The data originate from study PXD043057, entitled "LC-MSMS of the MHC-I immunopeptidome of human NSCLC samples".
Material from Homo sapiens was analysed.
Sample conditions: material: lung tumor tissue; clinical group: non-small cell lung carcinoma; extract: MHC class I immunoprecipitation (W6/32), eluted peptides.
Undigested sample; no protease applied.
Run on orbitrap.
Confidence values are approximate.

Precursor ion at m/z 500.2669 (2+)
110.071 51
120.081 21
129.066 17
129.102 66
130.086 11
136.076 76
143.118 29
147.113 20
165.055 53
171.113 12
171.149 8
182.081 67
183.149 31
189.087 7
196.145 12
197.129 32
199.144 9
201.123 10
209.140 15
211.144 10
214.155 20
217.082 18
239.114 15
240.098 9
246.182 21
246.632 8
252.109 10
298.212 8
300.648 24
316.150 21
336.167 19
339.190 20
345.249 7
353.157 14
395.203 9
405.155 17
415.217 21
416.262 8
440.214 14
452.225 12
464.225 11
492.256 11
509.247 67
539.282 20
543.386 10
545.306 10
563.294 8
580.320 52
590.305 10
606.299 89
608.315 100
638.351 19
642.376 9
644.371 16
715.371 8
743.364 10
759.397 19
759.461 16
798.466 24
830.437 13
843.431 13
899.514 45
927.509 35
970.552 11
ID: GVTHNVPIY 99%
Modified residues: none
Formula: C46H70N12O13
Monoisotopic mass: 998.5185 Da
Precursor error: +0.7 ppm
Intensity explained: 36%
Bonds covered: 5 of 8
Observed mass: 998.519 Da
Order not fixed by the main ion series: G1-V2, T3-H4, P7-I8
Assignments: y(1) at 182.081; y(7) at 843.431; b(4) at 395.203; b(5) at 509.247; b(6) at 608.315; b(6)-H2O at 590.305; a(2) at 129.102; a(6) at 580.320; int(THN) at 353.157; int(VTHN) at 452.225; imm. H at 110.071; imm. Y at 136.076